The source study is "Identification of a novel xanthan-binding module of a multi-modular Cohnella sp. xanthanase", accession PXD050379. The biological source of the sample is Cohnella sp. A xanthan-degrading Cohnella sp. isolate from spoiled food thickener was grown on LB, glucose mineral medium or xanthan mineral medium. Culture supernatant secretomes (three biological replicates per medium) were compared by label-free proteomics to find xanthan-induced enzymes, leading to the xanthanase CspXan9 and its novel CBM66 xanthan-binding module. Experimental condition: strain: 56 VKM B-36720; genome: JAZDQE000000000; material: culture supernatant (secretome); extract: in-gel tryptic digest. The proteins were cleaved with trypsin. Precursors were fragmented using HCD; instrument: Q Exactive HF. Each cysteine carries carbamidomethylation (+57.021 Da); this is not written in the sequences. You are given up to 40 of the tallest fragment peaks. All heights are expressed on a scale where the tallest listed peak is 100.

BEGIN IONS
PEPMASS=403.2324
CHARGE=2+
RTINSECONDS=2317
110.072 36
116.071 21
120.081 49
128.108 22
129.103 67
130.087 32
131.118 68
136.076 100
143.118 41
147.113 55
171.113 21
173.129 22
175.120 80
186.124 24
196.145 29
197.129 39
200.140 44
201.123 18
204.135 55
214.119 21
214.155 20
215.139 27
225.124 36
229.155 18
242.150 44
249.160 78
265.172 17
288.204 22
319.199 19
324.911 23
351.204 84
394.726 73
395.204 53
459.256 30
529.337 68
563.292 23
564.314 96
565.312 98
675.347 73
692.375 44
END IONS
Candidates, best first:
* LQNVFGK	98%
PTMs: none
Molecular formula: C37H60N10O10
Bond coverage: 5 of 6
Stretches of unproven order: N3-V4
Labelled peaks: y1 at 147.113; y2 at 204.135; y3 at 351.204; y5 at 564.314; y6 at 692.375; b2 at 242.150; y1-H2O at 129.103; y1-NH3 at 130.087; y2-H2O at 186.124; y6-NH3 at 675.347; b2-NH3 at 225.124; a2 at 214.155; imm. F at 120.081